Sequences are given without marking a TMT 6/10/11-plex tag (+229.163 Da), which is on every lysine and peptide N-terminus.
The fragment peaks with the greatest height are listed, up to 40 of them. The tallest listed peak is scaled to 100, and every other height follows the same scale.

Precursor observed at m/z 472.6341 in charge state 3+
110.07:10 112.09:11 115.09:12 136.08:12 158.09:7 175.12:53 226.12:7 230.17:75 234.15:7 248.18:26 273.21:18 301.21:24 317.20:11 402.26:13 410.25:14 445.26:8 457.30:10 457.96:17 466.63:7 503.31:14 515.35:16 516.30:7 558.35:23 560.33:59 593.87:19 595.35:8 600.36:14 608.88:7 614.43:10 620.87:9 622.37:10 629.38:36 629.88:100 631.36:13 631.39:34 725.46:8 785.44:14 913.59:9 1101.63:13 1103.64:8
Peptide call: ATTGPQVKR (prob. 0.99)
Mods: only the fixed ones
Calculated mass: 1414.8662 Da
Precursor error: +10.1 ppm
Matched intensity: 47%
Protein: Zinc finger CCCH domain-containing protein 18 (ZC3H18, Q86VM9)
Position in protein: 503-511
Observed mass: 1414.880 Da
Peptide ends: one end was not made by the enzyme
Stretches of unproven order: P5-Q6, V7-K8
Peak labels: 230.17 tag ion, 560.33 b4, 175.12 y1, 301.21 b1, 558.35 y8++, 273.21 a1, 515.35 y2-NH3, 503.31 b3, 785.44 b6, 402.26 b2, 112.09 imm R-NH3, 457.30 y6++, 614.43 y3-NH3, 913.59 y6, 158.09 y1-NH3, 466.63 p-H2O+++

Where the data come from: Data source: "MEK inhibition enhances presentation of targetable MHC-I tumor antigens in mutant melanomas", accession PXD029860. Source organism: Homo sapiens. Sample details: strain: SK-MEL-28; material: melanoma cells. Digestion of the proteins employed trypsin. Measured on Orbitrap Exploris 480 (HCD).